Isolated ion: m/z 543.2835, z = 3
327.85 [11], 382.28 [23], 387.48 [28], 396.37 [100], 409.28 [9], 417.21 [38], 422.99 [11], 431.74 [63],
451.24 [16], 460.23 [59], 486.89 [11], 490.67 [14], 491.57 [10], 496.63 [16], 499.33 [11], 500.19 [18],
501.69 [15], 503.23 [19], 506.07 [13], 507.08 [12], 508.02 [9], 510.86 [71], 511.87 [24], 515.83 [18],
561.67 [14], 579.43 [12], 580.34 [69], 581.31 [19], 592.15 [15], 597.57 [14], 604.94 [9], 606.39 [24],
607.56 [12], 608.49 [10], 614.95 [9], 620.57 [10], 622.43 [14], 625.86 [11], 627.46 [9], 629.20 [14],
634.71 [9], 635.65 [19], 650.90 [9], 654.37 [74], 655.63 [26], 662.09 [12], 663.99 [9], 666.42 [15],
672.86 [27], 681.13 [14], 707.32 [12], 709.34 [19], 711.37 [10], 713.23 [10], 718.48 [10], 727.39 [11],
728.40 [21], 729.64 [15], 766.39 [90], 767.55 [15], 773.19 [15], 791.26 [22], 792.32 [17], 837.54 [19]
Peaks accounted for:
m/z 417.21: y4
m/z 580.34: y5
m/z 709.34: y6
m/z 766.39: y7
m/z 672.86: y12++
m/z 654.37: b5
m/z 327.85: b5++
m/z 396.37: b6++
m/z 431.74: b7++
m/z 460.23: b8++
m/z 606.39: b10++
m/z 727.39: b13++
m/z 581.31: y5 iso1
m/z 767.55: y7 iso1
Sequence: [Carbamidomethyl]-IIRVDHAGEYGANR
Posterior probability: 85%
Alternative assignments: other (confidence 15%)
Formula: C69H110N24O22; Calculated mass: 1626.8227 Da; Bond coverage: 8 of 13; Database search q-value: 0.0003; Organism: Mus musculus; Neutral mass: 1626.829 Da; Stretches of unproven order: I1-I2, R3-D5, G11-N13

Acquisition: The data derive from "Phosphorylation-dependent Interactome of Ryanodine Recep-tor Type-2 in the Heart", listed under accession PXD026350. Species of origin: Mus musculus. The sample: material: heart ventricle lysate. Proteolytic enzyme: trypsin. The spectra come from LTQ Orbitrap Discovery, and fragmentation was by CID. Fragment masses are of low resolution, good to about 0.5 m/z.